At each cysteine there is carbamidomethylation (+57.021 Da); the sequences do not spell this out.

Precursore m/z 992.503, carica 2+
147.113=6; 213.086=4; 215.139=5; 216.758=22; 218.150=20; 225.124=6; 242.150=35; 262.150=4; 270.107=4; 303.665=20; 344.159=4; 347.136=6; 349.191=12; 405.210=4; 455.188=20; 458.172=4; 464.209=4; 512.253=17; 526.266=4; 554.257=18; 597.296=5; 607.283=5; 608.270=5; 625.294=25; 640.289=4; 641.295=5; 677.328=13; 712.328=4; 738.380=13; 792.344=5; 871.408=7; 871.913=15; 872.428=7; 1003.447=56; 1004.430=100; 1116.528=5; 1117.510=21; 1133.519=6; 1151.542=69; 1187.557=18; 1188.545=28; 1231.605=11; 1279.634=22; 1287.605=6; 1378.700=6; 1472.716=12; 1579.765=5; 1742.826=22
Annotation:
147.113	y1 +K
218.150	y2 +A
349.191	y3 +M
512.253	y4 +Y
641.295	y5 +E
712.328	y6 +A
1151.542	y10
1279.634	y11 +K
1378.700	y12 +V
1579.765	y15 +GGS
1742.826	y16 +Y
871.913	y16^2+
242.150	b2 +IQ
405.210	b3 +Y
1472.716	b14
1133.519	y10-H2O
225.124	b2-NH3
640.289	internal-PENVAE
Interpretation: IQYGGSVKPENVAEYMAK (0.90)
Modified residues: none
Elemental formula: C88H138N22O28S
Intensity explained: 38%
Bond coverage: 11 of 17
Precursor neutral mass: 1982.991 Da

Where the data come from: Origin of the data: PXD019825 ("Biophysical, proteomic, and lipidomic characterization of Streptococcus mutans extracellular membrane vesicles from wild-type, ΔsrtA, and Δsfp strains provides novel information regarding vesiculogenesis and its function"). Origin (species): Streptococcus mutans serotype C. Recorded for this sample: material: cytoplasmic membrane; medium: Terleckyj defined medium; genotype: wild type. Peptides were generated by digestion with trypsin. These spectra were measured on Q Exactive HF.